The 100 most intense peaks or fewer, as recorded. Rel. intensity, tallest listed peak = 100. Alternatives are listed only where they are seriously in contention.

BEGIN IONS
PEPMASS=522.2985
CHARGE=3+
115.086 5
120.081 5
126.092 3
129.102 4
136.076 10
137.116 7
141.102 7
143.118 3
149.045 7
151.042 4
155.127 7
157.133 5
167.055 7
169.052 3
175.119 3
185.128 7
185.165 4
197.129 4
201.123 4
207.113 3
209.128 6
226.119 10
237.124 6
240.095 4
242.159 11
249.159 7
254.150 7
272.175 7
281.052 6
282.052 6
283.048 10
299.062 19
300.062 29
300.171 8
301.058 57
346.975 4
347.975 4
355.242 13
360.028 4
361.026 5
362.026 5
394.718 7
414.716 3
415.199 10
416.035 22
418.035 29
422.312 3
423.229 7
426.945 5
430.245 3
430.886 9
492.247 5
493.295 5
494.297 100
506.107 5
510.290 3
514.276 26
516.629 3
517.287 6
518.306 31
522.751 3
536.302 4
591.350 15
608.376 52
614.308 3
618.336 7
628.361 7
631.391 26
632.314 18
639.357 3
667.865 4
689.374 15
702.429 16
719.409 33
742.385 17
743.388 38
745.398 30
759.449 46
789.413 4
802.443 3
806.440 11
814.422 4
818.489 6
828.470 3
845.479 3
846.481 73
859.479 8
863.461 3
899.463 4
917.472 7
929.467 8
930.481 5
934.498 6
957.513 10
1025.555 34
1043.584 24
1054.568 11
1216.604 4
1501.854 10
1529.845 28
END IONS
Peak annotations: 155.127 y1 +K[Label:13C(6)15N(2)] | 242.159 y2 +S | 355.242 y3 +I | 518.306 y4 +Y | 631.391 y5 +L | 702.429 y6 +A | 759.449 y7 +G | 846.481 y8 +S | 536.302 y10^2 +PQ | 494.297 b4 | 591.350 b5 +P | 719.409 b6 +Q | 806.440 b7 +S | 863.461 b8 +G | 934.498 b9 +A | 137.116 y1-H2O | 828.470 y8-H2O | 957.513 y9-NH3 | 1054.568 y10-NH3 | 249.159 b2-NH3 | 789.413 b7-NH3 | 394.718 b7-H2O^2 | 423.229 b8-H2O^2 | 917.472 b9-NH3 | 516.629 p-NH3^3 | 136.076 immonium Y
Proposed peptides:
#1 VR[Label:13C(6)15N(4)]LDPQSGALYISK[Label:13C(6)15N(2)]	99%
Monoisotopic mass: 1563.8740 Da; Precursor error: -0.2 ppm; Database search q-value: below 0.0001; Protein's organism: Homo sapiens; Neutral mass: 1563.874 Da; Stretches of unproven order: V1-D4

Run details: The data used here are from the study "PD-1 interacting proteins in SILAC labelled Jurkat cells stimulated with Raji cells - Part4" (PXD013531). Organism of origin: Homo sapiens. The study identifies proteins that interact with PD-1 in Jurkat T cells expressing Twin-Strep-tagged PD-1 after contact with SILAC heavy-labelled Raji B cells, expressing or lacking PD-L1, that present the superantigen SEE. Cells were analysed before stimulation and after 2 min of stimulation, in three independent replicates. The sample: strain: Jurkat T cells with heavy-labelled Raji B cells; material: PD-1-OST affinity-purified complexes from cell lysate; extract: Strep-Tactin affinity purification. The digestion used trypsin. Instrument for these spectra: Orbitrap Fusion Lumos. These are deconvoluted peaks, so an ion of higher charge, the precursor included, can appear at its 1+ m/z.